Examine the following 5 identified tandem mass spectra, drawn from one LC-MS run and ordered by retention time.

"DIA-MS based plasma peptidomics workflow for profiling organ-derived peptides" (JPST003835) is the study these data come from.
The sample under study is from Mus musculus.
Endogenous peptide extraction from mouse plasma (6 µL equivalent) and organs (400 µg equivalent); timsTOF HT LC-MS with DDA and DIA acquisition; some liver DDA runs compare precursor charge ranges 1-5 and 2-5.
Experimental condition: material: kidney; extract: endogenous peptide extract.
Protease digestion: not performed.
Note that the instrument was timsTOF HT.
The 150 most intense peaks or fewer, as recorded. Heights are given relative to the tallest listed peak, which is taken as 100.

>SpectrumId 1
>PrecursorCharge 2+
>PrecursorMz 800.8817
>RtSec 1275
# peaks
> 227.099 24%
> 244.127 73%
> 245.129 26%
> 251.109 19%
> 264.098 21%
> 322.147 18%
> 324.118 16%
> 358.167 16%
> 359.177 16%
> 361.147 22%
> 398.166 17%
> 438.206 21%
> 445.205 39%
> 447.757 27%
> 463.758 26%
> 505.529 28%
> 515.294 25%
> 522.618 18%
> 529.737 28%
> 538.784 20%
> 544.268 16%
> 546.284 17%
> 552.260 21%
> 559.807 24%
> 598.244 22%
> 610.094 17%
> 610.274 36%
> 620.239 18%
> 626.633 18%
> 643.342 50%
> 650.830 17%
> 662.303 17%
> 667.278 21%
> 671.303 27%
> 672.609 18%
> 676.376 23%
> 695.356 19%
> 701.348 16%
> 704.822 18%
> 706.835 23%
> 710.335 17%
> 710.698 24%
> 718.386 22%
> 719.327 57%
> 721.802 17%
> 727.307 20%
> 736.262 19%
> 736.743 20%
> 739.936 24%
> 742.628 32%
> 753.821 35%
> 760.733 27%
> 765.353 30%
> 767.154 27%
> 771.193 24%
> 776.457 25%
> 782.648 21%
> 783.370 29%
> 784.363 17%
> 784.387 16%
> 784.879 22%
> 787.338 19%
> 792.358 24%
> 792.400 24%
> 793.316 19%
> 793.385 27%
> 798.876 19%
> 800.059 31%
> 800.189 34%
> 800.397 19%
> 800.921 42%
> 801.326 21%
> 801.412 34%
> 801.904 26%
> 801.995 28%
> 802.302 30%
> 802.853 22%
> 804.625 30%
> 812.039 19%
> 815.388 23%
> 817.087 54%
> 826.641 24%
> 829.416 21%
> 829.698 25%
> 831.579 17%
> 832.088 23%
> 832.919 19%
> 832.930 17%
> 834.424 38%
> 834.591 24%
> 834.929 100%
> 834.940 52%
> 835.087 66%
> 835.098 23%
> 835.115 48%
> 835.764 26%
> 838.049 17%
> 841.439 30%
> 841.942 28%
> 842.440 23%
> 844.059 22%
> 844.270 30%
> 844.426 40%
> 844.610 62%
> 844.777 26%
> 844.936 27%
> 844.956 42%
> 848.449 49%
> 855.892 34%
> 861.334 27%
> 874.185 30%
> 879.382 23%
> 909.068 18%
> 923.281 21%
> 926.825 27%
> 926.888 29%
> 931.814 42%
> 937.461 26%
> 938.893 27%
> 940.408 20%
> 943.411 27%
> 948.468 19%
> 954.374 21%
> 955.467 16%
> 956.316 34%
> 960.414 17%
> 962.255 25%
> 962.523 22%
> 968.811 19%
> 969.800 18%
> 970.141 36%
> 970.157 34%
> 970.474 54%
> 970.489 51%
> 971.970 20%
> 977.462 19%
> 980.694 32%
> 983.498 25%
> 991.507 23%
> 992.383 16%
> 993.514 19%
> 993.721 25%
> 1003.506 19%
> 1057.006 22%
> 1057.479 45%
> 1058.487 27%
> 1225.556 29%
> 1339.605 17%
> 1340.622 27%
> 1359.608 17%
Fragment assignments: 244.127 y2 +PQ, 358.167 y3 +N, 445.205 y4 +S, 544.268 y5 +V, 643.342 y6 +V, 1003.506 y10, 598.244 b5, 1057.479 b10, 227.099 y2-17, 667.278 b6-18, 940.408 b9-18, 1225.556 b12-18, 1339.605 b13-18, 1340.622 b13-17, 792.358 parent-17(2+), 245.129 y2 13C, 1058.487 b10 13C
Interpretation: SPYSYSTTAVVSNPQ [0.90]
Formula: C70H105N17O26 | Intensity explained: 12% | Precursor neutral mass: 1599.749 Da | Residues the ladder does not order: S1-Y5, S6-A9, P14-Q15

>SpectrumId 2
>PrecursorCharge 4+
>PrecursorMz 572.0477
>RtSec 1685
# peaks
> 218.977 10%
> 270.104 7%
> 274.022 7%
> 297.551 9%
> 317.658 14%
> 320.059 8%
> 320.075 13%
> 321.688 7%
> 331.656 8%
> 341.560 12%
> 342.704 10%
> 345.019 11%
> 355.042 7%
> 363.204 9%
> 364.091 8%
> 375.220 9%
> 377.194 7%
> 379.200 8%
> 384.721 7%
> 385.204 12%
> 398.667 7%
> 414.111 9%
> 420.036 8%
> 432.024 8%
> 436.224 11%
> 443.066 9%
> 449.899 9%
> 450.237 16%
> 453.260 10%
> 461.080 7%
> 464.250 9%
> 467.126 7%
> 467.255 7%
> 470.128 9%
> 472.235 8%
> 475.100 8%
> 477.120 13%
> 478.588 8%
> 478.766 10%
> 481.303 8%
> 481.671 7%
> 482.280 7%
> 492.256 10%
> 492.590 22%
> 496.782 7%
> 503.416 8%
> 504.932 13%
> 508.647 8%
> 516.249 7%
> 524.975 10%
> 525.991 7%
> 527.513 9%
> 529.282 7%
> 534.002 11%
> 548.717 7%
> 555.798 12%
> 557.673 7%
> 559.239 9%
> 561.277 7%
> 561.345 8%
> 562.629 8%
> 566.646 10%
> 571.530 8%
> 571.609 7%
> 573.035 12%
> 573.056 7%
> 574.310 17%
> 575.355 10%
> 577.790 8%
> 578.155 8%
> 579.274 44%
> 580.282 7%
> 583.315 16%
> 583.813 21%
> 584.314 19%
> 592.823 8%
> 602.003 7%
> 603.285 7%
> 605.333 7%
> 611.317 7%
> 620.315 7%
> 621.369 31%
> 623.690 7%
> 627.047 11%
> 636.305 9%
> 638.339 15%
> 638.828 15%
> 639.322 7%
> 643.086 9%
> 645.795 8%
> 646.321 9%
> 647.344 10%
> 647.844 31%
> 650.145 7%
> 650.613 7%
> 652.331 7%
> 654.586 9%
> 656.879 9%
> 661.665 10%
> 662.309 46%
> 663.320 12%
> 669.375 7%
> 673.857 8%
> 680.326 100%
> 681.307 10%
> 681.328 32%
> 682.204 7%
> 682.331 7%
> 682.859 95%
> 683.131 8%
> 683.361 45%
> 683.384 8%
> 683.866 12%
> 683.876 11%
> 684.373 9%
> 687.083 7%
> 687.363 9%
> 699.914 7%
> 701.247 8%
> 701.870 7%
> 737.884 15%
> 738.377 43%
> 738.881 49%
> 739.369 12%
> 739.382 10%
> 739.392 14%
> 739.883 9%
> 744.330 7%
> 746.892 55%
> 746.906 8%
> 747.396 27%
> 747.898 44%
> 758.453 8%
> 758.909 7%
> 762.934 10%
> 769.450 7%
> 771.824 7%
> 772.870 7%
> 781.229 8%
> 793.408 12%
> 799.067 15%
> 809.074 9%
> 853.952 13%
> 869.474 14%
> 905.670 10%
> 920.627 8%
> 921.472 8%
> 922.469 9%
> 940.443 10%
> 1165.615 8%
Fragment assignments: 621.369 y5, 1165.615 y10, 583.315 y10(2+), 647.344 y11(2+) +Q, 682.859 y12(2+) +A, 746.892 y13(2+) +Q, 853.952 y15(2+) +TL, 363.204 b3 +KYA, 450.237 b4 +S, 579.274 b5 +E, 680.326 b6 +T, 793.408 b7 +L, 921.472 b8 +Q, 574.310 y10-18(2+), 638.339 y11-18(2+), 638.828 y11-17(2+), 673.857 y12-18(2+), 737.884 y13-18(2+), 738.377 y13-17(2+), 561.277 b5-18, 662.309 b6-18, 331.656 b6-18(2+), 652.331 a6, 580.282 b5 13C, 583.813 y10(2+) 13C, 584.314 y10(2+) 13C2, 681.328 b6 13C, 682.331 b6 13C2, 683.361 y12(2+) 13C, 683.866 y12(2+) 13C2, 684.373 y12(2+) 13C3, 738.881 y13-17(2+) 13C, 739.382 y13-17(2+) 13C2, 739.883 y13-17(2+) 13C3, 747.396 y13(2+) 13C, 747.898 y13(2+) 13C2, 922.469 b8 13C
Interpretation: KYASETLQAQSEEAKRLLGY [0.90]
Formula: C100H161N27O34 | Intensity explained: 47% | Precursor neutral mass: 2284.162 Da | Residues the ladder does not order: K1-A3, S11-K15, R16-Y20

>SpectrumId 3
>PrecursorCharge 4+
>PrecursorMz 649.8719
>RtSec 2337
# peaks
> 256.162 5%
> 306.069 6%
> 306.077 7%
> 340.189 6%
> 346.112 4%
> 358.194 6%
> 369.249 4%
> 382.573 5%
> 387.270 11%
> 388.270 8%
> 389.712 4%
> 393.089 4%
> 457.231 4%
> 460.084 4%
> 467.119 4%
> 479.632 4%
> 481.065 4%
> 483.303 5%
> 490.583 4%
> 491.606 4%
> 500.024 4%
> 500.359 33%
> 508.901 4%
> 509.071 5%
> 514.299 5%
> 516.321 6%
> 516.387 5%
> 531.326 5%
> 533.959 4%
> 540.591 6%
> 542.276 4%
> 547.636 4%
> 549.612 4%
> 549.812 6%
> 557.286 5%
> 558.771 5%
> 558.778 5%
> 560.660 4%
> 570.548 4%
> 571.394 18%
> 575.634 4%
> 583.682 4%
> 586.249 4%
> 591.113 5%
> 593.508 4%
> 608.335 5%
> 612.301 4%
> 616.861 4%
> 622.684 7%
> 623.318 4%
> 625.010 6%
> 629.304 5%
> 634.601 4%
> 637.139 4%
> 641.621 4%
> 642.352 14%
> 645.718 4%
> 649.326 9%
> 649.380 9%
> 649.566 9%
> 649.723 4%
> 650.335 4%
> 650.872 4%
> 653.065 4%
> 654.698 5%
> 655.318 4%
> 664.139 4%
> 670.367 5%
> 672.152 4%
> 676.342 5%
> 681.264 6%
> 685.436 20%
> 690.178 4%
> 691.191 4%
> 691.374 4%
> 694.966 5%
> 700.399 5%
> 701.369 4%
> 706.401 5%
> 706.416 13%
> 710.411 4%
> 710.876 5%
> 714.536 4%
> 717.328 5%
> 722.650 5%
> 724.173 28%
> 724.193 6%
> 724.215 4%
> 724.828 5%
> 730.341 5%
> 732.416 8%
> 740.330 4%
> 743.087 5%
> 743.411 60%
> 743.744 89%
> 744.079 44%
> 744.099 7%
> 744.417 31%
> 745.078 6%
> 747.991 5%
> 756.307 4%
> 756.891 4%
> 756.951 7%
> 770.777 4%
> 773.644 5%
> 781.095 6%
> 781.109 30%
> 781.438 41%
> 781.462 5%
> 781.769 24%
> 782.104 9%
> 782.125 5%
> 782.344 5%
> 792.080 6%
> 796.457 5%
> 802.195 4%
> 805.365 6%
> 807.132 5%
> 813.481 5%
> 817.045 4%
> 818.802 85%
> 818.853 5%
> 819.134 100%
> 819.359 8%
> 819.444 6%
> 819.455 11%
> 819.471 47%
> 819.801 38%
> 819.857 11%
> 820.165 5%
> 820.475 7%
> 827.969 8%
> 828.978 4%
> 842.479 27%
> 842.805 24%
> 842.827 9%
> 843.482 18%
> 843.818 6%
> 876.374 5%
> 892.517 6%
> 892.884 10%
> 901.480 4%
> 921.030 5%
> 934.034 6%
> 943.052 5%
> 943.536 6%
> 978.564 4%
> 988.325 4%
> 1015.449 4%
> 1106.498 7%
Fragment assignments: 358.194 y3 +PLE, 514.299 y4 +R, 642.352 y5 +Q, 901.480 y8 +STA, 706.401 y12(2+), 743.411 y19(3+), 781.109 y20(3+) +L, 818.802 y21(3+) +L, 842.479 y22(3+) +A, 256.162 b3 +AAL, 369.249 b4 +L, 943.536 b9, 340.189 y3-18, 934.034 b17-17(2+), 743.744 y19(3+) 13C, 744.079 y19(3+) 13C2, 744.417 y19(3+) 13C3, 781.438 y20(3+) 13C, 781.769 y20(3+) 13C2, 782.104 y20(3+) 13C3, 819.134 y21(3+) 13C
Interpretation: AALLPRYSALEQRILSTAQRPLE [0.90]
Formula: C115H194N34O34 | Intensity explained: 41% | Precursor neutral mass: 2595.458 Da | Residues the ladder does not order: P5-A9, L10-E11, Q12-L15, S16-A18, P21-E23

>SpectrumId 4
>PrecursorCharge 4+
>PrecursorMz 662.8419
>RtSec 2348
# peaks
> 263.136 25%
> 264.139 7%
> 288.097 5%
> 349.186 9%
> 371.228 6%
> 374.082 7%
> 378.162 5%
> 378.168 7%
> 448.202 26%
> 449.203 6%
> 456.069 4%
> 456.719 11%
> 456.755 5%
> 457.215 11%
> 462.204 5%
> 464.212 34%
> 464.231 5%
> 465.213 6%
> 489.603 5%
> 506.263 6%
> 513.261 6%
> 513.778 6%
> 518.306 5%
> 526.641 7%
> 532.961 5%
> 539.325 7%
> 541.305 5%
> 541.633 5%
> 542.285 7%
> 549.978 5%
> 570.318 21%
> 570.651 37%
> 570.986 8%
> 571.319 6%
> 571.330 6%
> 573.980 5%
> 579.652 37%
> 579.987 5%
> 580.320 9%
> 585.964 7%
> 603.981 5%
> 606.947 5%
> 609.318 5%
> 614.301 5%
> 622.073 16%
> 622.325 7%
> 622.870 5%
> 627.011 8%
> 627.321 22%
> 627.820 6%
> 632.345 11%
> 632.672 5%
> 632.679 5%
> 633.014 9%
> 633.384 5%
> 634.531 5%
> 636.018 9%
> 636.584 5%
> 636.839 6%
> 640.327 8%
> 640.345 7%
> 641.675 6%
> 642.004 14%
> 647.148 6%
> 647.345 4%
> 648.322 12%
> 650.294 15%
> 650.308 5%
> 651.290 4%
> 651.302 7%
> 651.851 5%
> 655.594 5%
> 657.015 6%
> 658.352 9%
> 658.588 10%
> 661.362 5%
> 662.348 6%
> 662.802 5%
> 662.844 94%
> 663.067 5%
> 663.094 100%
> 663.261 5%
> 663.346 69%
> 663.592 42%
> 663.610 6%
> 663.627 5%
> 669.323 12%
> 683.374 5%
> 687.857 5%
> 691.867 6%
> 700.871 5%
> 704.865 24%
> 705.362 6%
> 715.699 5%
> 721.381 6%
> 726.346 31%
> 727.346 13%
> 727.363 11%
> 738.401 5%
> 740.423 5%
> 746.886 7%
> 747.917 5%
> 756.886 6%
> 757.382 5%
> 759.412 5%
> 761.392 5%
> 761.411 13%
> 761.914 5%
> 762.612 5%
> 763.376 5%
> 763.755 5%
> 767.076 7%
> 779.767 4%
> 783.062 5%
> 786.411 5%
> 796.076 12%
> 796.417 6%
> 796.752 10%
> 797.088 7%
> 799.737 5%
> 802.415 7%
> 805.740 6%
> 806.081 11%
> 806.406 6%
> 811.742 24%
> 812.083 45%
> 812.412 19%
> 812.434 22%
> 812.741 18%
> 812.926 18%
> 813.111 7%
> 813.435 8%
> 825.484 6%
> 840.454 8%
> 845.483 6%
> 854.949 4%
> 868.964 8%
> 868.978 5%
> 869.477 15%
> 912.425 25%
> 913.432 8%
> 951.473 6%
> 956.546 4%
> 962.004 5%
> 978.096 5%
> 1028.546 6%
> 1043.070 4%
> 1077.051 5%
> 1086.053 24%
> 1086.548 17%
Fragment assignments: 263.136 y2 +PF, 378.168 y3 +D, 506.263 y4 +K, 669.323 y5 +Y, 726.346 y6 +G, 912.425 y7 +W, 456.719 y7(2+), 513.261 y8(2+) +L, 811.742 y20(3+), 627.321 b11(2+), 812.434 b14(2+) +KEL, 868.978 b15(2+) +L, 579.652 b15(3+), 962.004 b16(2+) +W, 641.675 b16(3+), 796.076 b20(3+), 448.202 y7-17(2+), 650.294 b6-18, 746.886 b13-18(2+), 658.352 parent-18(4+), 658.588 parent-17(4+), 662.844 parent(4+), 349.186 int(GYK), 371.228 int(LKE), 464.212 int(GYKD), 264.139 y2 13C, 465.213 int(GYKD) 13C, 579.987 b15(3+) 13C, 580.320 b15(3+) 13C2, 627.820 b11(2+) 13C, 651.302 b6-18 13C, 663.094 parent(4+) 13C, 663.346 parent(4+) 13C2, 663.592 parent(4+) 13C3, 727.346 y6 13C, 796.417 b20(3+) 13C, 796.752 b20(3+) 13C2, 797.088 b20(3+) 13C3, 812.083 y20(3+) 13C, 812.412 y20(3+) 13C2, 812.741 y20(3+) 13C3, 913.432 y7 13C
Interpretation: SKSSMFQTRSLKELLWGYKDPF [0.90]
Formula: C122H186N30O34S | Intensity explained: 52% | Precursor neutral mass: 2647.338 Da | Residues the ladder does not order: S1-K2, S3-L11, K12-L14, P21-F22

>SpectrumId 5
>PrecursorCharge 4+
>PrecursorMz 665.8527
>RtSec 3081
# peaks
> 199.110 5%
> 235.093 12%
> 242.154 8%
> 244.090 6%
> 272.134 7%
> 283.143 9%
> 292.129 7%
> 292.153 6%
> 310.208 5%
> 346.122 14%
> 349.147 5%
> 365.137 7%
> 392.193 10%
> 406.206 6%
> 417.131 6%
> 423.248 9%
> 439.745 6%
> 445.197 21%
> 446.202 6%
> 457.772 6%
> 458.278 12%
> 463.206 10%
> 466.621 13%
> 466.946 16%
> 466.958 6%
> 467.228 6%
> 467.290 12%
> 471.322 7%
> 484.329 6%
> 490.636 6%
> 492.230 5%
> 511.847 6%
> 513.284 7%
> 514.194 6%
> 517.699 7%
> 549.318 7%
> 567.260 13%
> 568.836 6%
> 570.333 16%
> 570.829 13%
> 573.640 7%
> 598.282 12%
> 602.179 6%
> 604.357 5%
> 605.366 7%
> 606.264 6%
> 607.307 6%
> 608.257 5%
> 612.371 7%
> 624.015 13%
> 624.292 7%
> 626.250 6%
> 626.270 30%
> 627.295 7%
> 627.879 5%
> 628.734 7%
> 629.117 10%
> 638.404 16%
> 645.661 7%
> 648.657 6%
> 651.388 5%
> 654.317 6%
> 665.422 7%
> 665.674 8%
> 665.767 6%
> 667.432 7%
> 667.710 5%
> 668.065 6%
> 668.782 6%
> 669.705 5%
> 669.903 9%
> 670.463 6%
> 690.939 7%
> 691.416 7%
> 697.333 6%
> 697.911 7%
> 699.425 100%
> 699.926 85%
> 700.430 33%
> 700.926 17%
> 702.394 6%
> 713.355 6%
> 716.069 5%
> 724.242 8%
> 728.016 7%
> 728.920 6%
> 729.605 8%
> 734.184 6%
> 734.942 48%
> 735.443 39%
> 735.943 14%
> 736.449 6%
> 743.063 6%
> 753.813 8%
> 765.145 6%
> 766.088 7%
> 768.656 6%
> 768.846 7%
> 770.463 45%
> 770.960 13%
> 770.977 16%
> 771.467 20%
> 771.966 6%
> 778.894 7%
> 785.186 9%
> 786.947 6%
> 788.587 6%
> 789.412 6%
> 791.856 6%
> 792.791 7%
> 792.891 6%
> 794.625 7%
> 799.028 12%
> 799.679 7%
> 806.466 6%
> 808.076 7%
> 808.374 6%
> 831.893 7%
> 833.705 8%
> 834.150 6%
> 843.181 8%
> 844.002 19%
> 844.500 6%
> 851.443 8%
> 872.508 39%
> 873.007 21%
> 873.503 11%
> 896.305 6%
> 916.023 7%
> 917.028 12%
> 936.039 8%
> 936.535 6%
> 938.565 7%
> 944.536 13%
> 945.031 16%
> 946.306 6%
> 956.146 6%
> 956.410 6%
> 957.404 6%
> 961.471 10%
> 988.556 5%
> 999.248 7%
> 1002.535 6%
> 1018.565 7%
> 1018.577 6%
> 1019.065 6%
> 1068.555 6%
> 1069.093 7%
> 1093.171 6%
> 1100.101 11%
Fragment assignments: 638.404 y5, 699.425 y11(2+), 466.621 y11(3+), 734.942 y12(2+) +A, 770.463 y13(2+) +A, 844.002 y14(2+) +F, 872.508 y15(2+) +G, 916.023 y16(2+) +S, 944.536 y17(2+) +G, 463.206 b4, 626.270 b5 +Y, 346.122 b3-18, 445.197 b4-18, 608.257 b5-18, 956.410 b9-18, 235.093 a2, 292.129 int(FGS), 467.228 int(VYFG), 446.202 b4-18 13C, 466.958 y11(3+) 13C, 699.926 y11(2+) 13C, 700.430 y11(2+) 13C2, 700.926 y11(2+) 13C3, 735.443 y12(2+) 13C, 735.943 y12(2+) 13C2, 736.449 y12(2+) 13C3, 770.960 y13(2+) 13C, 771.467 y13(2+) 13C2, 771.966 y13(2+) 13C3, 844.500 y14(2+) 13C, 873.007 y15(2+) 13C, 873.503 y15(2+) 13C2, 945.031 y17(2+) 13C
Interpretation: MMTVYFGSGFAAPFFIVRHQLLK [0.90]
Formula: C128H190N30O28S2 | Intensity explained: 45% | Precursor neutral mass: 2659.382 Da | Residues the ladder does not order: M1-V4, P13-R18, H19-K23